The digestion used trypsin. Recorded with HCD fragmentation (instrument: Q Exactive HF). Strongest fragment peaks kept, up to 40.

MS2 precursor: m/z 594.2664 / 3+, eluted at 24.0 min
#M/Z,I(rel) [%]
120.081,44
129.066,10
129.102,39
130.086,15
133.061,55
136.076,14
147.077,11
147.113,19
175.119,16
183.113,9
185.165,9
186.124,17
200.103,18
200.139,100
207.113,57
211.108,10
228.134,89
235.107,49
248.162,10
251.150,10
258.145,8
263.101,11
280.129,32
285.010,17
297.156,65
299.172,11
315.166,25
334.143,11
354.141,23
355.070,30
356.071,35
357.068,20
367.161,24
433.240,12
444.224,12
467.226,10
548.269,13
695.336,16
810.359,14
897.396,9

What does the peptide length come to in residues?
17 residues in total.

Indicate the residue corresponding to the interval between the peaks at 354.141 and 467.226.
Taking the difference yields 113.085, in agreement with leucine or isoleucine (L/I), residue mass 113.084.

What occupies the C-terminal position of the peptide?
K = lysine.

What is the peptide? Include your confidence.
{"TDHITTGASSDFDNATK": "high"}

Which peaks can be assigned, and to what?
147.113  y1+
248.162  y2+
433.240  y4+
548.269  y5+
695.336  y6+
810.359  y7+
897.396  y8+
354.141  b3+
467.226  b4+
129.102  y1-H2O+
130.086  y1-NH3+
120.081  F immonium